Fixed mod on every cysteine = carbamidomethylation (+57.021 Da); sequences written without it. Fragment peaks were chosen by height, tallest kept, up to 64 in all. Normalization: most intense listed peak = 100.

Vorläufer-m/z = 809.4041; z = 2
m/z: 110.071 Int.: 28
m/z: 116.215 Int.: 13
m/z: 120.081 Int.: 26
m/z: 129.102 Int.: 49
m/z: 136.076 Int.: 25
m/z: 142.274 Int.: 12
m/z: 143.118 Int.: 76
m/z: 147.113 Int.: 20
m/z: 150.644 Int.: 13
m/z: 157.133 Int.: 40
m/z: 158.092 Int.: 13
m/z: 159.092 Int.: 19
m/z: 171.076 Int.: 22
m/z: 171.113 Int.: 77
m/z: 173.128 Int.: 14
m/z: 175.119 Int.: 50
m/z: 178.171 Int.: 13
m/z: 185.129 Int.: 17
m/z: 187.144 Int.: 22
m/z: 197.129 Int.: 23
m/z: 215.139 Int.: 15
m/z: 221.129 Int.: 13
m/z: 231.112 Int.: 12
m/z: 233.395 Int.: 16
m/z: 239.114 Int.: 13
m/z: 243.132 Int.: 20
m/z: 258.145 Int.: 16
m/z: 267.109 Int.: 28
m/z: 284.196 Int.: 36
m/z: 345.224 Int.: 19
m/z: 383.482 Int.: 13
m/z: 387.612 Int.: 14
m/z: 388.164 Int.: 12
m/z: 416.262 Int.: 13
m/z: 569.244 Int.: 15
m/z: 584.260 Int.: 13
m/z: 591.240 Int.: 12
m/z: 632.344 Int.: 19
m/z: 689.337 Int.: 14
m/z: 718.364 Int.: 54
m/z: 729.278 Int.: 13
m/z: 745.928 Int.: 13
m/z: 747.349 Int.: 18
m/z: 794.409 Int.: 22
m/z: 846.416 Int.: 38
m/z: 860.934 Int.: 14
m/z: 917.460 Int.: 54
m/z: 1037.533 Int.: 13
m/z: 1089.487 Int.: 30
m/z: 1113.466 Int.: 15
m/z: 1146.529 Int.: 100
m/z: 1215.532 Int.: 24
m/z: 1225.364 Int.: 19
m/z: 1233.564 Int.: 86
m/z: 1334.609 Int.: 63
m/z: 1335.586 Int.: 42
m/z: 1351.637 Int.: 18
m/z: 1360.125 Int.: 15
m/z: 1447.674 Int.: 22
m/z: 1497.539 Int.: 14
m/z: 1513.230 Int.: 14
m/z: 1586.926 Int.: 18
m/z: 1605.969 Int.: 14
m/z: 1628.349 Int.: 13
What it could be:
- AVLTSGGDAQGMNAAVR | very high, 99%
PTMs: none
Error: -0.3 ppm
Explained intensity: 46%
Bond coverage: 10 of 16
Source protein: ATP-dependent 6-phosphofructokinase, muscle type (PFKM, P08237)
Precursor neutral mass: 1616.794 Da
Residues whose order the peaks leave open: A1-V2, G6-D8, G11-N13, A15-V16
Assigned peaks: y1 +R = 175.12, y3 +AV = 345.22, y4 +A = 416.26, y7 +GMN = 718.36, y8 +Q = 846.42, y9 +A = 917.46, y12 +GGD = 1146.53, y13 +S = 1233.56, y14 +T = 1334.61, b2 +AV = 171.11, b3 +L = 284.20, y1-NH3 = 158.09, a2 = 143.12, int LT-CO = 187.14, int LT-H2O = 197.13, int LT = 215.14, int AQGM = 388.16

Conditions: Species sampled: Homo sapiens. Sample conditions: clinical group: histologically normal; time: adult; material: retina; extract: basic reversed-phase peptide fractionation; method: basic reversed-phase fractionation, LTQ Orbitrap Elite; fraction: 16. Note that fragmentation was by HCD.